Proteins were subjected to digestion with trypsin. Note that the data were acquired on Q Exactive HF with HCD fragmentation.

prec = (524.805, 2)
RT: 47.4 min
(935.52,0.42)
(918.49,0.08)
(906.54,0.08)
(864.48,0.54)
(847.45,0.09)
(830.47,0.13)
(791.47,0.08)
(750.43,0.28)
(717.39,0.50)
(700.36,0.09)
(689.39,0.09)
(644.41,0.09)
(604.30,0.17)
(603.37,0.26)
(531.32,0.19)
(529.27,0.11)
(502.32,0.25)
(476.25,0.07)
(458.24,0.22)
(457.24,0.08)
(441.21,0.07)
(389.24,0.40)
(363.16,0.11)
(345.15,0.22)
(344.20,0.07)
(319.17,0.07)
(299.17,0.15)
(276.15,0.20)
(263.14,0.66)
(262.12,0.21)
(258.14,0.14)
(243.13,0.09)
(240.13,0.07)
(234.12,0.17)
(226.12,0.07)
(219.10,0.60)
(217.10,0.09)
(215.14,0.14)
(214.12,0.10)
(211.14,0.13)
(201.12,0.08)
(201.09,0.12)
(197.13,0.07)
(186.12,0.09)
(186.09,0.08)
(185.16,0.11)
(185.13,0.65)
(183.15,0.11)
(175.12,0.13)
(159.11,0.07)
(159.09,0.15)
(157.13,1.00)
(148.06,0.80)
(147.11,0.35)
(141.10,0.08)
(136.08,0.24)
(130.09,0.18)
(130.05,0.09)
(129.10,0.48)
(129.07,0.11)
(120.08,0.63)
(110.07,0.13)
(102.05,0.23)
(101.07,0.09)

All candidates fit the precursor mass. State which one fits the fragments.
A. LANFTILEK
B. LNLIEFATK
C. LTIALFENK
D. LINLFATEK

Candidate A, LANFTILEK. Number of matched b and y ions: 10 for A, 2 for B, 3 for C and 3 for D.

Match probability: 99%
Identified fragments:
mz,ion
102.05,imm E
120.08,imm F
129.10,y_1-18
130.09,y_1-17
147.11,y_1
157.13,a_2
185.13,b_2
186.09,internal-AN
197.13,internal-TI-18
215.14,internal-TI
234.12,internal-NF-28
243.13,internal-LE
258.14,y_2-18
262.12,internal-NF
276.15,y_2
299.17,b_3
345.15,internal-NFT-18
363.16,internal-NFT
389.24,y_3
476.25,internal-NFTI
502.32,y_4
529.27,b_5-18
603.37,y_5
750.43,y_6
847.45,y_7-17
864.48,y_7
918.49,y_8-17
935.52,y_8